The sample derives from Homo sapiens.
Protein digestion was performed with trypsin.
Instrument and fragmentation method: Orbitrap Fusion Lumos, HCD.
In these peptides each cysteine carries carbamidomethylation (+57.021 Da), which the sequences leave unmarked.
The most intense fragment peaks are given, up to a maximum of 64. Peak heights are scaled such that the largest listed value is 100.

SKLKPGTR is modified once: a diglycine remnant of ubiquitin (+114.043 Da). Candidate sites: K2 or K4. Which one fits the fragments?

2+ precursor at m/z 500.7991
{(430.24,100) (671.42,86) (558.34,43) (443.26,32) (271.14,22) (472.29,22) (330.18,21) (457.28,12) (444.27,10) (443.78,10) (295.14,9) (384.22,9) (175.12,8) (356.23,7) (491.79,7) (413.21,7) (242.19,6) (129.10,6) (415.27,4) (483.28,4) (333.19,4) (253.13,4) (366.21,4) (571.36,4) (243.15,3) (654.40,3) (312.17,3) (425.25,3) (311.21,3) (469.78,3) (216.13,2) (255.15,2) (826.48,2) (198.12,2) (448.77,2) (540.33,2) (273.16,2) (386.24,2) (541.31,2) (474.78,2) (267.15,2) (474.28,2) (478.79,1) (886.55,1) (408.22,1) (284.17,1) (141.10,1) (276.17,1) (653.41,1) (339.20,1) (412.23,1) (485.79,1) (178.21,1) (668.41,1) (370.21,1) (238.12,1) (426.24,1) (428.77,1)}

Placement on K2 fits b3 at 443.26, y5 at 558.34 and y6 at 671.42; placement on K4 does not. The modification resides on K2; written in full, SK[GG]LKPGTR.

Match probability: 0.99
Assignments:
y1 175.12
int LK 242.19
y2 276.17
b2-H2O 312.17
b2 330.18
y3 333.19
int K[GG]L 356.23
int KPGT 384.22
y4-H2O 412.23
y4-NH3 413.21
a3 415.27
b3-H2O 425.25
y4 430.24
b3 443.26
y7-NH3++ 448.77
y7++ 457.28
precursor-H2O++ 491.79
y5-H2O 540.33
y5-NH3 541.31
y5 558.34
b4 571.36
y6-H2O 653.41
y6-NH3 654.40
b5 668.41
y6 671.42
b7 826.48